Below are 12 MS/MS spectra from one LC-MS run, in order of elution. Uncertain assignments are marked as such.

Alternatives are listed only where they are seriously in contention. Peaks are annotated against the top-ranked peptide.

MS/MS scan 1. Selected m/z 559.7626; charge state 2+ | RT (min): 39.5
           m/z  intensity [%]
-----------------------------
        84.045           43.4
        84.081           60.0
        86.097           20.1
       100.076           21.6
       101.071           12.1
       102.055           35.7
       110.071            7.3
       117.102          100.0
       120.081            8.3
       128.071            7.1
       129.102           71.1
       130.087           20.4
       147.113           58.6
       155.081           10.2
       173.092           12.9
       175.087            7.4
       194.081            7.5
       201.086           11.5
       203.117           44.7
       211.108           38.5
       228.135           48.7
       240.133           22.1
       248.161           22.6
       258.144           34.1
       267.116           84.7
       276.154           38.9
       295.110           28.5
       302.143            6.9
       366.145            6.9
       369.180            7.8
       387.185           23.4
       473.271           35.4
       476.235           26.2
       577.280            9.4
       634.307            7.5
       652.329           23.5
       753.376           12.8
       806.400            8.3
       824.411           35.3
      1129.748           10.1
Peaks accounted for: nothing assigned
ID: none found

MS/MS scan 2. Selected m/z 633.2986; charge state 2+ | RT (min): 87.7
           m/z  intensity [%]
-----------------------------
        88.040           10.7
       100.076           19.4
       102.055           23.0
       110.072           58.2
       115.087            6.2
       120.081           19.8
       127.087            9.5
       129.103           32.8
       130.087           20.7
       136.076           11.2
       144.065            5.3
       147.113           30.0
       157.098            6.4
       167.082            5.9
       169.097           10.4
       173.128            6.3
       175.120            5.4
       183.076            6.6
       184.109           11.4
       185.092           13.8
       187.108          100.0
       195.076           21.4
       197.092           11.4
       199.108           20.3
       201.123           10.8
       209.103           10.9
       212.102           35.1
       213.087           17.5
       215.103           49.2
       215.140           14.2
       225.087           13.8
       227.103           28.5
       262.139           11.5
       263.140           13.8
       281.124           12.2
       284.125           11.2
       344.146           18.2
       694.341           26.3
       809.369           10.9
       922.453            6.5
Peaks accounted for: {"y1 +K": 147.113, "y6": 694.341, "y7 +D": 809.369, "y8 +I": 922.453, "b2 +DV": 215.103, "b3 +E": 344.146, "y1-H2O": 129.103, "y1-NH3": 130.087, "b2-H2O": 197.092, "a1": 88.040, "a2": 187.108, "E immonium": 102.055, "F immonium": 120.081}
ID: DVEIDP[Oxidation]EGTFK, probability 0.70 / something else, probability 0.30

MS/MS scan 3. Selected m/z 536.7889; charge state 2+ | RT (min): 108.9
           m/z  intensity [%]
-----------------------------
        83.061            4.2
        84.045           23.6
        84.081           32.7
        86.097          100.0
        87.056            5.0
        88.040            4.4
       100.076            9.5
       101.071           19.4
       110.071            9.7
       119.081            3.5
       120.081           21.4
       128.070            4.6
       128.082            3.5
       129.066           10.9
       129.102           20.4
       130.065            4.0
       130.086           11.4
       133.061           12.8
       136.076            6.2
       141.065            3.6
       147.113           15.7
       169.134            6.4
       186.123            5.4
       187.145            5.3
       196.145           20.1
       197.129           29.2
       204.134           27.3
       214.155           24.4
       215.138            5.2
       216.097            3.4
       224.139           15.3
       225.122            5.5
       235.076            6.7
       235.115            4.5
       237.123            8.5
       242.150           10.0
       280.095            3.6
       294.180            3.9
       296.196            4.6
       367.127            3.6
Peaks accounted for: {"y1 +N": 133.061, "y2 +M[Oxidation]": 280.095, "y3 +S": 367.127, "b2 +VP": 197.129, "y2-CH4SO": 216.097, "a2": 169.134, "int PVV": 296.196, "L/I immonium": 86.097, "N immonium": 87.056}
ID: VPTLPVVSM[Oxidation]N, probability 0.35 / something else, probability 0.65

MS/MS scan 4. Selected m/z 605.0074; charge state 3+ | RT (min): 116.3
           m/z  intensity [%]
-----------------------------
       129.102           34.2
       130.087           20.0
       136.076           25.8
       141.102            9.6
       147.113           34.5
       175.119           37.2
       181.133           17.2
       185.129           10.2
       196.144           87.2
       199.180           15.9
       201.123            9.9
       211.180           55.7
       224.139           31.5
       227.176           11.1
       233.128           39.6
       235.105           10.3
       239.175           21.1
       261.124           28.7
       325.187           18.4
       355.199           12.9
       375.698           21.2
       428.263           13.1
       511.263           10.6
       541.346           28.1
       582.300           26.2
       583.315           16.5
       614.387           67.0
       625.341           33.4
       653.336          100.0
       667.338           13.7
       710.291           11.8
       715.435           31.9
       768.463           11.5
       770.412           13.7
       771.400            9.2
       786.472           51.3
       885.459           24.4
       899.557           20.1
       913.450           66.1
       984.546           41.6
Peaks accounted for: {"y1 +K": 147.113, "y6": 614.387, "y7 +T": 715.435, "y8 +A": 786.472, "y9 +L": 899.557, "b5": 511.263, "b6 +A": 582.300, "b7 +A": 653.336, "b8(2+) +P": 375.698, "b9 +Y": 913.450, "y1-H2O": 129.102, "y1-NH3": 130.087, "y8-H2O": 768.463, "a7": 625.341, "a9": 885.459, "int LA": 185.129, "int LL-CO": 199.180, "int LL": 227.176, "int PY-CO": 233.128, "int PY": 261.124, "int PSGL": 355.199, "Y immonium": 136.076}
ID: ARPGEAAPYLATPSGLLK with an M+1 precursor, probability 0.99
Theoretical neutral mass: 1810.9941 Da
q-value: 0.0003
Source protein: MARVEL domain-containing protein (A0A674HTX3)

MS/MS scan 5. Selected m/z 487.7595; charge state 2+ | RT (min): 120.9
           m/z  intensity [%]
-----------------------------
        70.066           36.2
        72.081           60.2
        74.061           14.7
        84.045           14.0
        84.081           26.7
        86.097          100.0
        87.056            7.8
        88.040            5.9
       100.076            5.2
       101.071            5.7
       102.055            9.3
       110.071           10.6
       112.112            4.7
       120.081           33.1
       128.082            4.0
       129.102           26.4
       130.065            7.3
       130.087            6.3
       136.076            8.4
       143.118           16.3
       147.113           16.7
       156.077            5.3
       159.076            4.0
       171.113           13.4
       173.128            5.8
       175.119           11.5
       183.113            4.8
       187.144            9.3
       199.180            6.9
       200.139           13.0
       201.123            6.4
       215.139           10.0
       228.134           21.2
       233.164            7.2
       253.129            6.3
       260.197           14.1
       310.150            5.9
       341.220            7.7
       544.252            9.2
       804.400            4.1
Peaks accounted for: {"y1 +H": 156.077, "y2 +P": 253.129, "y3 +G": 310.150, "y5 +SF": 544.252, "y7 +FI": 804.400, "b2 +VA": 171.113, "a2": 143.118, "int IS-CO": 173.128, "int IS-H2O": 183.113, "int IS": 201.123, "P immonium": 70.066, "V immonium": 72.081, "L/I immonium": 86.097, "H immonium": 110.071, "F immonium": 120.081}
ID: VAFISFGPH, probability 0.75 / something else, probability 0.25

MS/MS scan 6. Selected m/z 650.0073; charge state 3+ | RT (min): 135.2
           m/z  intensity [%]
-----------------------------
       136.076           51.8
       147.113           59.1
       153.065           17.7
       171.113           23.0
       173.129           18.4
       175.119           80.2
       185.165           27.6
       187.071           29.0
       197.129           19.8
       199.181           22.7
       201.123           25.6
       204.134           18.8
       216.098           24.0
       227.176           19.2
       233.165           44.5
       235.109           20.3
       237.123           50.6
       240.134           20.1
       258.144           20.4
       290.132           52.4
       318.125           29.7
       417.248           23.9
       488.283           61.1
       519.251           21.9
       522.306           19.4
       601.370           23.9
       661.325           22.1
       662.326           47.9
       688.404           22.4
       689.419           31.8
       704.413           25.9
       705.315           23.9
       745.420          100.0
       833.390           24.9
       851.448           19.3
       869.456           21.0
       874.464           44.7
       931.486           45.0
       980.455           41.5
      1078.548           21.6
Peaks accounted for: {"y1 +R": 175.119, "y3 +LE": 417.248, "y4 +A": 488.283, "y5 +L": 601.370, "y6 +S": 688.404, "y7 +G": 745.420, "y8 +E": 874.464, "y9 +G": 931.486, "y10 +F": 1078.548, "b5": 522.306, "b8 +LSM[Oxidation]": 869.456, "b7-H2O": 704.413, "b8-H2O": 851.448, "a2": 185.165, "int LS-CO": 173.129, "int GE": 187.071, "int LS": 201.123, "int GSL-H2O": 240.134, "int GSL": 258.144}
ID: LVHTALSM[Oxidation]FGEGSLALER with an M+1 precursor, probability 0.99
Theoretical neutral mass: 1945.9931 Da
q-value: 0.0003

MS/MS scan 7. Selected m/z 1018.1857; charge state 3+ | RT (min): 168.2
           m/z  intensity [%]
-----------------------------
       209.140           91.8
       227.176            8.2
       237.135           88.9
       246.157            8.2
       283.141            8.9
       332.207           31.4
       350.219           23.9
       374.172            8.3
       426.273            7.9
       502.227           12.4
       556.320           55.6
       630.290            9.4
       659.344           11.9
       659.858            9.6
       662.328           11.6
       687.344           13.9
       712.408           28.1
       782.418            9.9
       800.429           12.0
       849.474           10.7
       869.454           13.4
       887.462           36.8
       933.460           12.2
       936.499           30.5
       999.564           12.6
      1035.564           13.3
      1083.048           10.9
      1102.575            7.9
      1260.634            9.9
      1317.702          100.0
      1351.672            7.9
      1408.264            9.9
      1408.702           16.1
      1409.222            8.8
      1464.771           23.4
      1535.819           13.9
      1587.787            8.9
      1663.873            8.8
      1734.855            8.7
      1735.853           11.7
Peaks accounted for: {"y2 +AR": 246.157, "y5 +PNV": 556.320, "y7 +GV": 712.408, "y8 +H": 849.474, "y9 +S": 936.499, "y10 +V": 1035.564, "y13 +PNA": 1317.702, "y13(2+)": 659.344, "y14 +F": 1464.771, "y15 +A": 1535.819, "y16 +Q": 1663.873, "y20(2+)": 1083.048, "y25(2+)": 1351.672, "b2 +HV": 237.135, "b3 +I": 350.219, "b6 +SYS": 687.344, "b7 +L": 800.429, "b8 +S": 887.462, "b11 +PFE": 1260.634, "b14 +QQA": 1587.787, "b15 +F": 1734.855, "b3-H2O": 332.207, "b7-H2O": 782.418, "b8-H2O": 869.454, "a2": 209.140, "int PNA": 283.141, "int PFE": 374.172, "int PFEQ": 502.227, "int PFEQQ": 630.290, "b15 iso1": 1735.853}
ID: HVISYSLSPFEQQAFPNAVSHGVPNVAR with an M+1 precursor, probability 0.99
Theoretical neutral mass: 3050.5363 Da
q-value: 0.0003
Source protein: Cytochrome b-c1 complex subunit 8 (LOC100231893, H0YPJ5)

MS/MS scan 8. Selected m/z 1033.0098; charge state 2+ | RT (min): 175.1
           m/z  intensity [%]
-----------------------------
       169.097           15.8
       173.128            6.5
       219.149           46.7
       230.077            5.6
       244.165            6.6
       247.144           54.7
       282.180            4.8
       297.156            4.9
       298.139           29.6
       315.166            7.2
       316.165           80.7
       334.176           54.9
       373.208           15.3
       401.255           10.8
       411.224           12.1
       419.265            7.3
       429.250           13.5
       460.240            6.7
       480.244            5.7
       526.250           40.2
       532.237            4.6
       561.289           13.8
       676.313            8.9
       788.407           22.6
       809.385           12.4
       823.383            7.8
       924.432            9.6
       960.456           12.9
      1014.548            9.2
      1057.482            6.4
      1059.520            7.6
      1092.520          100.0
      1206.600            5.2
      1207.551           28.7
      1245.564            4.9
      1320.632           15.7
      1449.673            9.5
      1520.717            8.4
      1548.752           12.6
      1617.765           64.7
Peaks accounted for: {"y3 +PEK": 373.208, "y4 +S": 460.240, "y5 +T": 561.289, "y6 +D": 676.313, "y7 +F": 823.383, "y8 +T": 924.432, "y10 +PA": 1092.520, "y11 +D": 1207.551, "y12 +L": 1320.632, "y13 +E": 1449.673, "y14 +A": 1520.717, "y15 +P": 1617.765, "y15(2+)": 809.385, "b2 +FV": 247.144, "b3 +S": 334.176, "b3-H2O": 316.165, "b4-H2O": 429.250, "a2": 219.149, "int PA": 169.097, "int LPA": 282.180, "int PAE": 298.139, "int LPAE": 411.224, "int PAELD": 526.250, "int PATFD": 532.237}
ID: FVSLPAELDPATFDTSPEK with an M+1 precursor, probability 0.99
Theoretical neutral mass: 2063.0099 Da
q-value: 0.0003

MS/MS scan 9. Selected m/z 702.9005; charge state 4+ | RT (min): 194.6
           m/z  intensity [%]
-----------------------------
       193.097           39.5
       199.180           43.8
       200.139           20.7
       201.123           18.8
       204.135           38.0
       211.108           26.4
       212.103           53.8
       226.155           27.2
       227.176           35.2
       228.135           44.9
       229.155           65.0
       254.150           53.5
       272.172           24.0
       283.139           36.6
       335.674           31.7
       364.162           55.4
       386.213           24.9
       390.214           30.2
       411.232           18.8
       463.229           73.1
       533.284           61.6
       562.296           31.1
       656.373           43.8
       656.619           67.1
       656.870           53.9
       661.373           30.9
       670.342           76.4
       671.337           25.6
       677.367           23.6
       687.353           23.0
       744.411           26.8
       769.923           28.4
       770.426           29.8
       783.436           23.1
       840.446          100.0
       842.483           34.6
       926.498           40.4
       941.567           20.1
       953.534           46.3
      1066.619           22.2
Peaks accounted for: {"y2 +PR": 272.172, "y3 +N": 386.213, "y4 +F": 533.284, "y5 +H": 670.342, "y5(2+)": 335.674, "y6 +L": 783.436, "y7 +G": 840.446, "y8 +L": 953.534, "y9 +L": 1066.619, "y12(2+) +DAT": 677.367, "y14(2+) +GK": 769.923, "y23(3+)": 842.483, "b19(3+)": 656.373, "int APN": 283.139, "int PNAK": 411.232, "y14(2+) iso1": 770.426}
ID: IAPNAKSFVLNLGKDATLLGLHFNPR with an M+2 precursor, probability 0.85 / something else, probability 0.15
Theoretical neutral mass: 2805.5654 Da
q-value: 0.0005
Source protein: Galectin (LGALS1, H0ZJV0)

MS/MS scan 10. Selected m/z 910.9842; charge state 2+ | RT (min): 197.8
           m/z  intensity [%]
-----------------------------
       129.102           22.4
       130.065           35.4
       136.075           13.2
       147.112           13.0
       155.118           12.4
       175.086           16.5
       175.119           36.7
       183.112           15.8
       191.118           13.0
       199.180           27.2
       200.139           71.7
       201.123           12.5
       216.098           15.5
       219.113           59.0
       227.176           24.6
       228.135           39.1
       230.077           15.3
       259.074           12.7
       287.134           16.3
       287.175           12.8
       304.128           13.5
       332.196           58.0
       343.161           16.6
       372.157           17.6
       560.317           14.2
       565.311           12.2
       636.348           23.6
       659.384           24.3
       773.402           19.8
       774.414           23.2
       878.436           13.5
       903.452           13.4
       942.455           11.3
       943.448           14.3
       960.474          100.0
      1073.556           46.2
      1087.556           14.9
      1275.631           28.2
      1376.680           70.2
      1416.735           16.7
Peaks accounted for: {"y1 +R": 175.119, "y5": 560.317, "y6 +V": 659.384, "y7 +D": 774.414, "y8 +E": 903.452, "y9 +G": 960.474, "y10 +I": 1073.556, "y11 +W[Oxidation]": 1275.631, "y12 +T": 1376.680, "b2 +FA": 219.113, "b3 +L": 332.196, "y9-H2O": 942.455, "y9-NH3": 943.448, "a2": 191.118, "int LI-CO": 199.180, "int LI": 227.176, "int TW[Oxidation]": 304.128}
ID: FALITW[Oxidation]IGEDVSGLQR, probability 0.90
Theoretical neutral mass: 1819.9468 Da
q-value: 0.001
Source protein: Coactosin-like protein (COTL1, A0A674HIF9)

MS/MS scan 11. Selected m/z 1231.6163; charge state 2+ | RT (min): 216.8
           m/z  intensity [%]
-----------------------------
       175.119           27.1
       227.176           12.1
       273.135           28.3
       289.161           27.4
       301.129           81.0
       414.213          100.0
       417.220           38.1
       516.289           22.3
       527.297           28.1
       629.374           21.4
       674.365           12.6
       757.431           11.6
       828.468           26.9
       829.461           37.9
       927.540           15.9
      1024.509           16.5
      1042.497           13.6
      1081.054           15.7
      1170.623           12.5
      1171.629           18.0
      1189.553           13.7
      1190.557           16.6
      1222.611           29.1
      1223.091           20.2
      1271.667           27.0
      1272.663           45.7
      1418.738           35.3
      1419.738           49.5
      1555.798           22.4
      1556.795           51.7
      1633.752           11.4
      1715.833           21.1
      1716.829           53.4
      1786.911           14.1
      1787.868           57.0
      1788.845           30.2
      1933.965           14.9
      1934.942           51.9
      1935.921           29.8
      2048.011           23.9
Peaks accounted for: {"y1 +R": 175.119, "y3 +GG": 289.161, "y4 +Q": 417.220, "y5 +V": 516.289, "y6 +L": 629.374, "y7 +Q": 757.431, "y8 +A": 828.468, "y9 +V": 927.540, "y11 +N[Deamidated]E": 1171.629, "y12 +T": 1272.663, "y13 +F": 1419.738, "y14 +H": 1556.795, "y15 +C[Carbamidomethyl]": 1716.829, "y16 +A": 1787.868, "y17 +F": 1934.942, "y18 +L": 2048.011, "y18(2+)": 1024.509, "y19(2+) +L": 1081.054, "b2 +NW": 301.129, "b3 +L": 414.213, "b4 +L": 527.297, "b5 +F": 674.365, "b8 +AC[Carbamidomethyl]H": 1042.497, "b9 +F": 1189.553, "b13": 1633.752, "a2": 273.135, "parent-NH3(2+)": 1222.611, "int LL": 227.176, "b9 iso1": 1190.557}
ID: NWLLFAC[Carbamidomethyl]HFTN[Deamidated]EVAQLVQGGR with an M+1 precursor, probability 0.90
Theoretical neutral mass: 2460.2008 Da

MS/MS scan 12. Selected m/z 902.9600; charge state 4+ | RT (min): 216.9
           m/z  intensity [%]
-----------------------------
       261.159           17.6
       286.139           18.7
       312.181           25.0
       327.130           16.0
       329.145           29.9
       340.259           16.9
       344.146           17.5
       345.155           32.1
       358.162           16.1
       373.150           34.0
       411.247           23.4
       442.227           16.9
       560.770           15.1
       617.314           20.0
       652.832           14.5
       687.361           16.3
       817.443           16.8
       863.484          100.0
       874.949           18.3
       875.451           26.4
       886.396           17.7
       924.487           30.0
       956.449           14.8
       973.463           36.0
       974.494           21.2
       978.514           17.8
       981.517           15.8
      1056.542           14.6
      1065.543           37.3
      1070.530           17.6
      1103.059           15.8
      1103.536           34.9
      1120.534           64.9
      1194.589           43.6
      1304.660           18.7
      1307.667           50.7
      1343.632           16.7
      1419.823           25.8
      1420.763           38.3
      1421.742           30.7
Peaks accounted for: {"y2 +HR": 312.181, "y3 +V": 411.247, "y7": 863.484, "y8 +D": 978.514, "y9 +S": 1065.543, "y10 +E": 1194.589, "y11 +L": 1307.667, "y12 +I": 1420.763, "y15(2+) +GGV": 817.443, "y16(2+) +D": 874.949, "y17(2+) +V": 924.487, "y20(2+) +DEI": 1103.059, "b9": 973.463, "b10 +F": 1120.534, "b12 +LA": 1304.660, "b9-NH3": 956.449, "b10-CH4SO": 1056.542, "int LF": 261.159, "int AVD": 286.139, "int VDGG": 329.145, "int VDE": 344.146, "int DEI": 358.162, "y16(2+) iso1": 875.451}
ID: ALLDNM[Oxidation]EGLFLAVDEIVDGGVILESDPQQVVHR with an M+1 precursor, probability 0.90
Theoretical neutral mass: 3606.8240 Da
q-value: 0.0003

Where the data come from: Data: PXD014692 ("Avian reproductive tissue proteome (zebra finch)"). Sampled organism(s): Taeniopygia guttata. Protein digestion was performed with trypsin. Peptides were fragmented with HCD and the spectra were recorded on Q Exactive.